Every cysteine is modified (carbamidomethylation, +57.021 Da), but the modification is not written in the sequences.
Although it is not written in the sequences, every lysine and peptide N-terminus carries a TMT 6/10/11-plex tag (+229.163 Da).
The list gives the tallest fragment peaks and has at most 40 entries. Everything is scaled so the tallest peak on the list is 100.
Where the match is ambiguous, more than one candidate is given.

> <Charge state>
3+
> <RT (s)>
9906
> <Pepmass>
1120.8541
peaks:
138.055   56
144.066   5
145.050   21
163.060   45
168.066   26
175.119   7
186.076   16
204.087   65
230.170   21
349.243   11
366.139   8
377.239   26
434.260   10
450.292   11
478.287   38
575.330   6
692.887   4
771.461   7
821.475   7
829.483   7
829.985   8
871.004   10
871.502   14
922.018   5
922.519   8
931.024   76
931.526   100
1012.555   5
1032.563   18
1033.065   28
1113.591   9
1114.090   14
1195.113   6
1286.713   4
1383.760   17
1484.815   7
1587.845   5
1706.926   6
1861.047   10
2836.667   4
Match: FTPPVVN[+1702.5813]VTWLR (prob. 0.90)
Mods: an N-glycan of composition HexNAc2Hex8 on N7
Elemental formula: C141[13C]4H231N20[15N]O68
Theoretical neutral mass: 3359.5368 Da
Mass error: +1.1 ppm
Intensity explained: 75%
Bond coverage: 4 of 11
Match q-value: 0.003
Taxon: Homo sapiens
Order not shown by the fragments: P3-V5, V6-L11
Explained peaks: 175.119 (y(1)), 377.239 (b(1)), 478.287 (b(2)), 771.461 (b(5)), 349.243 (a(1)), 450.292 (a(2)), 138.055 (ox HexNAc fragment), 144.066 (ox HexNAc fragment), 168.066 (ox HexNAc-2H2O), 186.076 (ox HexNAc-H2O), 204.087 (ox HexNAc), 366.139 (ox HexHexNAc), 829.483 (Y0 2+), 931.024 (Y1 2+), 1032.563 (Y2 2+), 1113.591 (Y3 2+), 1861.047 (Y1), 230.170 (cleaved tag), 829.985 (Y0 2+ 13C), 931.526 (Y1 2+ 13C), 1033.065 (Y2 2+ 13C), 1114.090 (Y3 2+ 13C)

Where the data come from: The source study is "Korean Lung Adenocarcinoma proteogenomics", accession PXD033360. The sample originates from Homo sapiens. The sample: material: lung tissue; clinical group: never-smoker lung adenocarcinoma without EGFR or ALK alteration; extract: tryptic peptides, high-pH reversed-phase fraction, global proteome; fraction: 19. Proteins were proteolysed with trypsin. The mass spectrometer used was Q Exactive, with HCD as the fragmentation method.